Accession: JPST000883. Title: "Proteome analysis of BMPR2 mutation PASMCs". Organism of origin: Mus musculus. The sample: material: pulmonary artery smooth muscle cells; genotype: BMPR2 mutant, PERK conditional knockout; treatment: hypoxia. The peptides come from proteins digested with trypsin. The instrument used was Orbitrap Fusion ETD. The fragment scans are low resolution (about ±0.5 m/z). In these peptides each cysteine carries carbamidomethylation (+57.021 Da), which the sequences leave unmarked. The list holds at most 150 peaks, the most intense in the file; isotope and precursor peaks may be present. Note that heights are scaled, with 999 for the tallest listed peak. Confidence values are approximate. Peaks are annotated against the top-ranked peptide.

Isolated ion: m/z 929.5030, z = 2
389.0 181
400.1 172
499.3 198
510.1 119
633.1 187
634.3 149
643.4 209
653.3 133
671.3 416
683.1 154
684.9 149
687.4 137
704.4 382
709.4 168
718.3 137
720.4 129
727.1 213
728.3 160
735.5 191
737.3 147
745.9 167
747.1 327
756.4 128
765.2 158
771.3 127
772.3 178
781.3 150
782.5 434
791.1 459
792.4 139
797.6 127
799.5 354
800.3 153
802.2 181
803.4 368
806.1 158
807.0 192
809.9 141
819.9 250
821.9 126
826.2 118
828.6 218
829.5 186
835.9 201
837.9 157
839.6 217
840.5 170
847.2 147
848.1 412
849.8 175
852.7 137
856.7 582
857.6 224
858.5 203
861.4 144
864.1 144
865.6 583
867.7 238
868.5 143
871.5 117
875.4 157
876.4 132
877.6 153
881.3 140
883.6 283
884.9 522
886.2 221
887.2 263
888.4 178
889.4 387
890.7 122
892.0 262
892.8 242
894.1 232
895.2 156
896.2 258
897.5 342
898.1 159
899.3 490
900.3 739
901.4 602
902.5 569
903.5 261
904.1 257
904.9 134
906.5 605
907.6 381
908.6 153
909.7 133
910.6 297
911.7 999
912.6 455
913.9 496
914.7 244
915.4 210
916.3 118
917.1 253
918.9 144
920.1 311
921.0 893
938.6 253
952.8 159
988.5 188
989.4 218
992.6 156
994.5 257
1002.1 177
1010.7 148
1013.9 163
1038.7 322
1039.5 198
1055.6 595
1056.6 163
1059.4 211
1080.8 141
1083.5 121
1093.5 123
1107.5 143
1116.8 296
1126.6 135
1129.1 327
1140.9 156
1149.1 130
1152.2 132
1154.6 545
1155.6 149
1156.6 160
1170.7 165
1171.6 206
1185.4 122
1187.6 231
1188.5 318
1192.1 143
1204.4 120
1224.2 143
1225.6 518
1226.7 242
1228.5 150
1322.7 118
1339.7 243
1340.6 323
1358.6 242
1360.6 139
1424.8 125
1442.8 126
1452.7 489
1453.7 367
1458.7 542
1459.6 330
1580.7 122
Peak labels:
1055.6 → b9
1154.6 → b10
1458.7 → y13
1225.6 → b11
1452.7 → b13
791.1 → b14^2
671.3 → b6
704.4 → y6
803.4 → y7
1453.7 → b13 isotope
799.5 → b7
1459.6 → y13 isotope
1339.7 → b12
1226.7 → b11 isotope
1187.6 → y10
643.4 → a6
400.1 → b3
1056.6 → b9 isotope
800.3 → b7 isotope
781.3 → b7-H2O
1155.6 → b10 isotope
653.3 → b6-H2O
1580.7 → b14
Best candidate: RKDSAIQQQVANLQMK
Probability: 99%
Could also be: none found
Mods: none
Molecular formula: C77H136N26O25S
Error: +1.3 ppm
Share of listed intensity explained: 20%
Bond coverage: 9 of 15
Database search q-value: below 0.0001
Protein: Cytoplasmic dynein 1 heavy chain 1 (Dync1h1, Q9JHU4)
Taxon: Mus musculus
Neutral mass: 1856.991 Da